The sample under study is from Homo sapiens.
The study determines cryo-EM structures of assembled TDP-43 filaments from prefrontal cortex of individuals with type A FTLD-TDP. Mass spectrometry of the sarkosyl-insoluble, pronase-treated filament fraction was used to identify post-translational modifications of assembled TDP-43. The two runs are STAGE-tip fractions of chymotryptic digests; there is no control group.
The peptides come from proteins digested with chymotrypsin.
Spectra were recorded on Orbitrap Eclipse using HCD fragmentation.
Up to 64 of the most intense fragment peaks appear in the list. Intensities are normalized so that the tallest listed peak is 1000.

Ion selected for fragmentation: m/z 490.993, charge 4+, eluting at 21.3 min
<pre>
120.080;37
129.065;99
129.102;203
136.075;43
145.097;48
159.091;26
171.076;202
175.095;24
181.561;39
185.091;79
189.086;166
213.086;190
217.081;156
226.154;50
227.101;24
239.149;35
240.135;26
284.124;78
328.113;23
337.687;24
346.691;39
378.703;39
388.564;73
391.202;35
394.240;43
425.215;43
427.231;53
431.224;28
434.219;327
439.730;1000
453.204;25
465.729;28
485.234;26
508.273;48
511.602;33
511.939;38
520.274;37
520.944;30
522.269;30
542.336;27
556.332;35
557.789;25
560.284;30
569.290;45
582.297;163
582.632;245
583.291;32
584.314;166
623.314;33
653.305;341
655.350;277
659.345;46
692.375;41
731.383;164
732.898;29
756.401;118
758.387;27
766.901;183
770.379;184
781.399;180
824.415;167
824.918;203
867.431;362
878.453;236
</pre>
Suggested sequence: TDPDAPSRKDPKYREW
Certainty: 0.90
Lower-ranked matches: none
Modifications: none
Explained intensity: 58%
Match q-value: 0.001
Protein match: Phosphatidylethanolamine-binding protein 1 (PEBP1, P30086)
Position in protein: 69-84
Taxon: Homo sapiens
Precursor neutral mass: 1959.943 Da
Explained peaks: 136.075 -> Y immonium; 159.091 -> W immonium; 185.091 -> internal PS; 189.086 -> a2; 213.086 -> internal DP; 217.081 -> b2; 226.154 -> internal PK; 284.124 -> internal PDA; 328.113 -> internal DPD; 391.202 -> y5 2+; 439.730 -> y6 2+; 465.729 -> y15 4+; 511.602 -> y12 3+; 511.939 -> y12 3+ iso1; 582.297 -> y14 3+; 582.632 -> y14 3+ iso1; 584.314 -> internal PSRKD; 653.305 -> y4; 731.383 -> y11 2+; 758.387 -> y12-NH3 2+; 766.901 -> y12 2+; 781.399 -> y5; 824.415 -> y13 2+; 824.918 -> y13 2+ iso1; 878.453 -> y6